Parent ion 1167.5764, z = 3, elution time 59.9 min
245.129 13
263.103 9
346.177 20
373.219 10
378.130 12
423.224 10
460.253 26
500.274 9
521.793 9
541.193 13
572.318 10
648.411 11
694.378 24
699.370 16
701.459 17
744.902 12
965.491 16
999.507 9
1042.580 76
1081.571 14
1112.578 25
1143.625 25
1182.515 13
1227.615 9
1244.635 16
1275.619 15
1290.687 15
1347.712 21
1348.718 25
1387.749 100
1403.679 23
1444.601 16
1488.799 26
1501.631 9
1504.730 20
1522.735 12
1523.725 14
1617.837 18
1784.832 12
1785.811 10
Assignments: y6 at 701.459; y9 +PED at 1042.580; y9^2+ at 521.793; y10 +T at 1143.625; y10^2+ at 572.318; y11 +F at 1290.687; y12 +P at 1387.749; y12^2+ at 694.378; y13 +T at 1488.799; y13^2+ at 744.902; y14 +E at 1617.837; b7 at 648.411; b11 at 1081.571; b12 +Y at 1244.635; b14 +YD at 1522.735; b16 +FD at 1784.832; y26-NH3^2+ at 1523.725; b12-NH3 at 1227.615; b14-H2O at 1504.730; int(PF) at 245.129; int(DF) at 263.103; int(TPF) at 346.177; int(DFD) at 378.130; int(PPID) at 423.224; int(YDFD) at 541.193
Match: LGIGPPIDNGFYYDFDVETPFTPEDLKAIEK (fairly confident, 90%)
Modified residues: none
Calculated mass: 3499.7075 Da
Mass error: -0.0 ppm
Explained intensity: 68%
Bond coverage: 12 of 30
Source protein: Threonine--tRNA ligase (thrS, Q0RFD7)
Species: Frankia alni
Order not shown by the fragments: L1-I7, D8-F11, Y13-D14, F15-D16, P23-D25, L26-K31

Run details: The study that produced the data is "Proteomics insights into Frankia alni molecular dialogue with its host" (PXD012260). The sample originates from Frankia alni ACN14a. Proteins briefly run into SDS-PAGE, excised as a single band, trypsin-digested; peptides analysed by nanoLC-MS/MS on a Q Exactive HF. Recorded for this sample: strain: ACN14a. The sample was digested using trypsin.